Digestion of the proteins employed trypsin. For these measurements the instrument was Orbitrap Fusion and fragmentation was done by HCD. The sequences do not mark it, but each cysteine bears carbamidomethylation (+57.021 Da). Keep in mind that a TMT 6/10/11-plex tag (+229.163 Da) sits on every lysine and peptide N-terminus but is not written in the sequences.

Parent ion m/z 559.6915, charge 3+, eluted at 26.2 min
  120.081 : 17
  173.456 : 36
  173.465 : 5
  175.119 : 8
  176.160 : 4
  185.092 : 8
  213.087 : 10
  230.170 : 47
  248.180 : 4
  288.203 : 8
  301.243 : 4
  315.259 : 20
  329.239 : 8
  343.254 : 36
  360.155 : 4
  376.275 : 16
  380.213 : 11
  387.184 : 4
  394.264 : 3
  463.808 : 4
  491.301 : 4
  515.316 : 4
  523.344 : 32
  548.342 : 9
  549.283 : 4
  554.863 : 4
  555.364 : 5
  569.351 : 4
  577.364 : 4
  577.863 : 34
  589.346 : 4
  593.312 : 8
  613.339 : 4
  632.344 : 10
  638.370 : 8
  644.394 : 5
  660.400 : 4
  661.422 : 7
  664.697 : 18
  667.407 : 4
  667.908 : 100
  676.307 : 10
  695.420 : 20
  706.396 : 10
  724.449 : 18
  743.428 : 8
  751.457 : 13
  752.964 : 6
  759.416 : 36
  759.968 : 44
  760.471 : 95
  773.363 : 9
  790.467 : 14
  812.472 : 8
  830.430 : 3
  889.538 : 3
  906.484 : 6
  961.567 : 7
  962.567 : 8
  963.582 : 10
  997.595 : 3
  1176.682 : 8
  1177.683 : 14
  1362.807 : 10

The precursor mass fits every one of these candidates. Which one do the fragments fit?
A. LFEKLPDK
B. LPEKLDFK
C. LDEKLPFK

Candidate B, LPEKLDFK. Matched b and y ion counts: 4 for A, 10 for B and 5 for C.

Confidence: very high
Marked peaks:
y1 +K 376.28
y2 +F 523.34
y3 +D 638.37
y4 +L 751.46
y5++ +K 554.86
y7++ +PE 667.91
b1 +L 343.25
b3 +PE 569.35
b4++ +K 463.81
b6++ +LD 577.86
a1 315.26
int PEKLD 812.47
immonium F 120.08
whole tag 230.17
y5++ isotope 555.36